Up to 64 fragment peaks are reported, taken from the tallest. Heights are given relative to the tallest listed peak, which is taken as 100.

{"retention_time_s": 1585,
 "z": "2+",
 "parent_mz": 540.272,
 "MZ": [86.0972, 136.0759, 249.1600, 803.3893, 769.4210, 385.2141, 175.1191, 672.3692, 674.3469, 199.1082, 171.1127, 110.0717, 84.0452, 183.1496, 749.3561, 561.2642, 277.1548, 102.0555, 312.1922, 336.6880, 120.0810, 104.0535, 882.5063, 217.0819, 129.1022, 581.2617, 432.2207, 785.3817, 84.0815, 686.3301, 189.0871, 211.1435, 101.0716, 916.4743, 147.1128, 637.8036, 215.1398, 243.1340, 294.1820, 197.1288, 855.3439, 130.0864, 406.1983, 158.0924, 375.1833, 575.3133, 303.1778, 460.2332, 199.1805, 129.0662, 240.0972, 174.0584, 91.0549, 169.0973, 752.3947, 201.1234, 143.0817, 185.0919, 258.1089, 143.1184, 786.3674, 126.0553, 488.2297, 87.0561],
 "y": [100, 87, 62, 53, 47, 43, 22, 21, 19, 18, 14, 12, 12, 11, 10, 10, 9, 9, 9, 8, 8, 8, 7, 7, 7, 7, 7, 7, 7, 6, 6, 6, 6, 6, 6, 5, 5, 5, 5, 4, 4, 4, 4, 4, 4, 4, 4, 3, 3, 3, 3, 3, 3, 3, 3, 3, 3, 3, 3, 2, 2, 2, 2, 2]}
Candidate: YIELEQER (99%)
Modified residues: none; Molecular formula: C47H74N12O17; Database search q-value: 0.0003; Neutral mass: 1078.529 Da; Residues whose order the peaks leave open: Q6-E7
Peak assignments: y1 (175.12); y3 (432.22); y4 (561.26); y5 (674.35); y6 (803.39); y7 (916.47); b2 (277.15); b3 (406.20); y1-NH3 (158.09); y6-H2O (785.38); y6-NH3 (786.37); a2 (249.16); internal IE-CO (215.14); internal EQ-H2O (240.10); internal IE (243.13); internal EQ (258.11); imm. E-H2O (84.05); imm. L/I (86.10); imm. Q (101.07); imm. E (102.06); imm. Y (136.08)
Probable co-eluting peptide: TPLPPSEALR (2+), giving b2 (199.11); b3 (312.19); y5 (575.31); y6 (672.37); y7 (769.42); y8 (882.51)

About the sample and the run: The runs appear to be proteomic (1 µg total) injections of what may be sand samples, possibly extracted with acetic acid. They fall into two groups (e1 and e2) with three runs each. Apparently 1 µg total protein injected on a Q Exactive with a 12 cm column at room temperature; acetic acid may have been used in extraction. Digestion: trypsin. Spectra were acquired by HCD fragmentation.